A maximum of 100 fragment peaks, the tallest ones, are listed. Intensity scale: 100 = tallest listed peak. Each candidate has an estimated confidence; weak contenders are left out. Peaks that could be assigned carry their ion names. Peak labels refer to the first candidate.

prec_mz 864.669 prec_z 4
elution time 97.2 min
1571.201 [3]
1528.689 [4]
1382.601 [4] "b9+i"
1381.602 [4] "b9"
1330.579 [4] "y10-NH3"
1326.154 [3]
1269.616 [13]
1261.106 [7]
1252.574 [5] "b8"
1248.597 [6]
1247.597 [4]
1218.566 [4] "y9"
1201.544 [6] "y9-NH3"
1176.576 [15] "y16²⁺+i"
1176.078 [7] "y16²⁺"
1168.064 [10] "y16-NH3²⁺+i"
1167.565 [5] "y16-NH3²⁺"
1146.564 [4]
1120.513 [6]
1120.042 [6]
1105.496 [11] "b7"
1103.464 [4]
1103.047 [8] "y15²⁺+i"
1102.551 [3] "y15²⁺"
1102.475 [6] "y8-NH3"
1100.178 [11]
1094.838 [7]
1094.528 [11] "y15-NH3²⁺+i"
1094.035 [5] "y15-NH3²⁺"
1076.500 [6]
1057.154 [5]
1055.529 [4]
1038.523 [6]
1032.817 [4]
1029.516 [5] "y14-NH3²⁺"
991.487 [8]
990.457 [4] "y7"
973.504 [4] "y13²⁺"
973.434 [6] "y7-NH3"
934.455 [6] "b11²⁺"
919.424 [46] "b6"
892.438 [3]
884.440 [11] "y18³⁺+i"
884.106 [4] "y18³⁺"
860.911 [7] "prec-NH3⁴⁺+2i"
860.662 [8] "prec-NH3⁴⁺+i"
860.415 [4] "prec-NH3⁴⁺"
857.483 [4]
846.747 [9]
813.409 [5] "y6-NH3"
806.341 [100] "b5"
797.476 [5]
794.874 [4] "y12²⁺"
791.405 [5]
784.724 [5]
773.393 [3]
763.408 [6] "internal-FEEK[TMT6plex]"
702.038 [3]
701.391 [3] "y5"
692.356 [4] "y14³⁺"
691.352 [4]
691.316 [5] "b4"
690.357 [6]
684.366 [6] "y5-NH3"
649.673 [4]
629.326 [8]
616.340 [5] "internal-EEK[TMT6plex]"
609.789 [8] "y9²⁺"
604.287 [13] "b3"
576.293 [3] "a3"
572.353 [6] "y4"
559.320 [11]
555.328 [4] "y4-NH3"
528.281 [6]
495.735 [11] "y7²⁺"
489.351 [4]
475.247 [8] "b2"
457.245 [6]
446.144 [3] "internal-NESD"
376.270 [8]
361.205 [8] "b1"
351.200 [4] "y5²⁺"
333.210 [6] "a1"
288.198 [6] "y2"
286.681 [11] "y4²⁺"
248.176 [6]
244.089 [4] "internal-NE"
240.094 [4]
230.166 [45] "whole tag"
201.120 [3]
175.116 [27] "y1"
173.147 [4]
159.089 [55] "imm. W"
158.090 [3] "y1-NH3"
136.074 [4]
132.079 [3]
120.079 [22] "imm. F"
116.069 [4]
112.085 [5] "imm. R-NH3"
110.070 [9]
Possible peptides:
1. [TMT6plex]-MNESDIWFEEK[TMT6plex]LQEVEC[Carbamidomethyl]EEQRLR (0.99)
Mods: a TMT 6/10/11-plex tag on the N-terminus, a TMT 6/10/11-plex tag on K11 and carbamidomethylation on C17
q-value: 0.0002
Species: Mus musculus
Order not shown by the fragments: L12-E14, V15-E16, C17-E18, Q20-R21

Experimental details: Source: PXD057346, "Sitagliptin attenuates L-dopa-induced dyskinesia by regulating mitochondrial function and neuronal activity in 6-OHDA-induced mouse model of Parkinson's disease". The specimen is from Mus musculus. Sample conditions: run type: fraction series; material: striatum; mixed conditions: vehicle + L-dopa and sitagliptin + L-dopa; fraction: fraction 09. Digested with trypsin. The instrument in this experiment was Orbitrap Exploris 240; ions were fragmented by HCD.